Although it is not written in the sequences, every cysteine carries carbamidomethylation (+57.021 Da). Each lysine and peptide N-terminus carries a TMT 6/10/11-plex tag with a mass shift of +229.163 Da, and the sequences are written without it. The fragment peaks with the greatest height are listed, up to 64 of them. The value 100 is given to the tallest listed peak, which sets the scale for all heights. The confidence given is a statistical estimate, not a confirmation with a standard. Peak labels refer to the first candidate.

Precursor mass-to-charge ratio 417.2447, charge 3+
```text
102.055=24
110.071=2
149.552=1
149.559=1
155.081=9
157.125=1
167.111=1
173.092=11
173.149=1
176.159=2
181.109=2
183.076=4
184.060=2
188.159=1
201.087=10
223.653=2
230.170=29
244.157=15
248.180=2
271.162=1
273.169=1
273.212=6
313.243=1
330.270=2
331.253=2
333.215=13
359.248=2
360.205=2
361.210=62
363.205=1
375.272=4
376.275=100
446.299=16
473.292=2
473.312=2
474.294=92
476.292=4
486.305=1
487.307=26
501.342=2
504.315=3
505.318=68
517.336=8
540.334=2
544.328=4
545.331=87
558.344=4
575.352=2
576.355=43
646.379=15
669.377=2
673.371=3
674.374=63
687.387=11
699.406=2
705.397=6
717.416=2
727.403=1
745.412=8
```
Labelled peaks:
102.055	E immonium
173.092	internal AE-CO
183.076	internal AE-H2O
201.087	internal AE
230.170	intact tag
244.157	y2-H2O^2
333.215	a1
359.248	y1-NH3
361.210	b1
376.275	y1
446.299	a2
474.294	b2
487.307	y2-H2O
505.318	y2
517.336	a3
545.331	b3
558.344	y3-H2O
576.355	y3
646.379	a4
674.374	b4
687.387	y4-H2O
705.397	y4
717.416	a5
727.403	b5-H2O
745.412	b5
Candidates, best first:
- MIAEAEK (prob. 0.99)
Elemental formula: C49[13C]8H98N10[15N]2O16S
Monoisotopic mass: 1248.7154 Da
Precursor mass error: -2.5 ppm
Explained intensity: 90%
Bonds covered: 6 of 6

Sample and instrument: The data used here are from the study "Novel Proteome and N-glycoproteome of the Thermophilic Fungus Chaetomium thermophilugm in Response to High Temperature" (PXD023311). Species: Thermochaetoides thermophila. Experimental condition: strain: CGMCC 3.17990; material: mycelium; medium: CCM medium; time: 3 days growth; temperature: 30, 50 and 55 °C mixed in one TMT set; fraction: 12. The digestion used trypsin. Fragmentation: HCD; instrument: Q Exactive Plus.